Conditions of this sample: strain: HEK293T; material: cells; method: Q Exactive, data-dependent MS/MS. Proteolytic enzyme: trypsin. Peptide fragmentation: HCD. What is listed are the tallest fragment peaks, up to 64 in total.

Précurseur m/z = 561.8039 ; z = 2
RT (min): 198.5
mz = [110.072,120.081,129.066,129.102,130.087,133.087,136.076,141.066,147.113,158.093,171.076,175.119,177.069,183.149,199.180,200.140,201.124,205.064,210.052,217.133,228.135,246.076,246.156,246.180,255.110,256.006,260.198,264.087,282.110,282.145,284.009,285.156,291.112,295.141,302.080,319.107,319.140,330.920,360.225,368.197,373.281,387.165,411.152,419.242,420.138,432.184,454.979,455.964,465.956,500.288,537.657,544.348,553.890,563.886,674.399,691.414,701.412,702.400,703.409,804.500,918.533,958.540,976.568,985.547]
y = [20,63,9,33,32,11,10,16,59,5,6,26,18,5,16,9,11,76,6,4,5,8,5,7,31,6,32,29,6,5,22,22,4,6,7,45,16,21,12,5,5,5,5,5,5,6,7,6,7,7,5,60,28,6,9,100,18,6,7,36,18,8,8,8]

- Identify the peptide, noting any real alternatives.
  M[Oxidation]GNIFGNLLK [near certain, 99%]

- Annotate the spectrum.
  147.113 y1, 260.198 y2, 373.281 y3, 544.348 y5, 691.414 y6, 804.500 y7, 918.533 y8, 205.064 b2, 319.107 b3, 129.102 y1-H2O, 130.087 y1-NH3, 958.540 y9-NH3, 141.066 b2-CH4SO, 255.110 b3-CH4SO, 302.080 b3-NH3, 177.069 a2, 291.112 a3, 200.140 NI-CO internal, 228.135 NI internal, 285.156 GNI internal, 319.140 FGN internal, 120.081 imm. F

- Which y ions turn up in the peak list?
  y1, y2, y3, y5, y6, y7 and y8.

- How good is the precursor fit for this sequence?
  Theoretical m/z = 561.8024, thus error = +2.6 ppm.

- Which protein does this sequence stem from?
  ADP-ribosylation factor 3 (ARF3, P61204), residues 1 to 10.

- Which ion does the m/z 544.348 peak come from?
  That's y5 at m/z 544.348, in other words the last 5 residues (GNLLK), charge 1+.